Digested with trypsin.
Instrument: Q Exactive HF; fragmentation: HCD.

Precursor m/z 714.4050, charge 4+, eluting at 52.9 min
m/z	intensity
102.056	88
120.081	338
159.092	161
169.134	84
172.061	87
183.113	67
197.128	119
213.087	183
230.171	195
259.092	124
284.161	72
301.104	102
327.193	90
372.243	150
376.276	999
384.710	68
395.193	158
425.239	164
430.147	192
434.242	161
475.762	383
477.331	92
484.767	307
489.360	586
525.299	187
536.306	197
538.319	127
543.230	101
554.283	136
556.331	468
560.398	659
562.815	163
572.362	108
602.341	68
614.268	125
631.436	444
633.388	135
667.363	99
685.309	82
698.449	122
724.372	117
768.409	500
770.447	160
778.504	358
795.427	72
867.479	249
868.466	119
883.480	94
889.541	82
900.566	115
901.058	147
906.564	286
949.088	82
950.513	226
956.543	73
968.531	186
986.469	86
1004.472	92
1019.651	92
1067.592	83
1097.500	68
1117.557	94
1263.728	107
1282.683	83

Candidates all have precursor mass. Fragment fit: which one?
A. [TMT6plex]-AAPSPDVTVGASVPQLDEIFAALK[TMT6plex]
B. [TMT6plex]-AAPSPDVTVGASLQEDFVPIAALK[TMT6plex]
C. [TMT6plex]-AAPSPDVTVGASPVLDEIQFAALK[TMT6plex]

C ([TMT6plex]-AAPSPDVTVGASPVLDEIQFAALK[TMT6plex]).

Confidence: almost certain, 99%
Peak labels:
y1 +K[TMT6plex]: 376.28
y2 +L: 489.36
y3 +A: 560.40
y4 +A: 631.44
y5 +F: 778.50
y6 +Q: 906.56
y7 +I: 1019.65
y9 +DE: 1263.73
b2 +[TMT6plex]-AA: 372.24
b4 +PS: 556.33
b6 +PD: 768.41
b7 +V: 867.48
b8 +T: 968.53
b9 +V: 1067.59
b12 +GAS: 1282.68
y6-NH3: 889.54
b4-H2O: 538.32
b8-H2O: 950.51
internal PV-CO: 169.13
internal PV: 197.13
internal PD: 213.09
internal SPV: 284.16
internal PVLD: 425.24
internal PVLDE: 554.28
internal PVLDEI: 667.36
imm. E: 102.06
imm. F: 120.08
cleaved tag: 230.17